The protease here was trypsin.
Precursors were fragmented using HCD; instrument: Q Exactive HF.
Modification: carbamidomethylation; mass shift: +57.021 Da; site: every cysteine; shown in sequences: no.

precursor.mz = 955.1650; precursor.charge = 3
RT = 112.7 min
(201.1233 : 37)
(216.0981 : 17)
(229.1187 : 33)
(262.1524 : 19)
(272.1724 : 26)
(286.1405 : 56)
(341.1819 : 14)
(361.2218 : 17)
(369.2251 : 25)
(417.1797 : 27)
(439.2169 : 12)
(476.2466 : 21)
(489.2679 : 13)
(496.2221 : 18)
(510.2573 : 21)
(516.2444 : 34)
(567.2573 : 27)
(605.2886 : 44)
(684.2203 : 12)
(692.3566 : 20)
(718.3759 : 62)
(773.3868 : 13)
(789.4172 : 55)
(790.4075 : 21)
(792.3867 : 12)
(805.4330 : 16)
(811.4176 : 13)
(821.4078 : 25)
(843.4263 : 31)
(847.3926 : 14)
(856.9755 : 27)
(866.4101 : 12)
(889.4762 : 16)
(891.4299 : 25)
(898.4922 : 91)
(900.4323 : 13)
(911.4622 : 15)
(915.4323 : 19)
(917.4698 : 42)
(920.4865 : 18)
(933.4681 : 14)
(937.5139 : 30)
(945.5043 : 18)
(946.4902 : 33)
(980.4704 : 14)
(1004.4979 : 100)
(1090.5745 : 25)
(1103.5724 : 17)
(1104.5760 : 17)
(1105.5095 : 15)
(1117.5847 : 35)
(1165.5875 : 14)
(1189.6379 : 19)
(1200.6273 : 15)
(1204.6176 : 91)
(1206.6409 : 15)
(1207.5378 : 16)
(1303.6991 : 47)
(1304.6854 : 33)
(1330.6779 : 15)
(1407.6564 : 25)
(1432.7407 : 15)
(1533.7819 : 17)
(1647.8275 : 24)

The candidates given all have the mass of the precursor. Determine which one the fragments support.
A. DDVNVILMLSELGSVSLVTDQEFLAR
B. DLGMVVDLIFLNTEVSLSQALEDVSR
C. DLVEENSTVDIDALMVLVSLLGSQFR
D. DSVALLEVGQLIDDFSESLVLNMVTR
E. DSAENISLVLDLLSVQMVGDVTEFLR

B, DLGMVVDLIFLNTEVSLSQALEDVSR. Count the b and y ions that match: 2 for A, 20 for B, 1 for C, 1 for D and 1 for E.

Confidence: 99%
Annotation: 262.1524 [y(2)] | 361.2218 [y(3)] | 476.2466 [y(4)] | 605.2886 [y(5)] | 718.3759 [y(6)] | 789.4172 [y(7)] | 917.4698 [y(8)] | 1004.4979 [y(9)] | 1117.5847 [y(10)] | 1204.6176 [y(11)] | 1303.6991 [y(12)] | 1432.7407 [y(13)] | 1533.7819 [y(14)] | 1647.8275 [y(15)] | 229.1187 [b(2)] | 286.1405 [b(3)] | 417.1797 [b(4)] | 516.2444 [b(5)] | 843.4263 [b(8)] | 1103.5724 [b(10)] | 900.4323 [y(8)-NH3] | 201.1233 [a(2)] | 216.0981 [int(NT)] | 489.2679 [int(DLIF)] | 1104.5760 [b(10) isotope]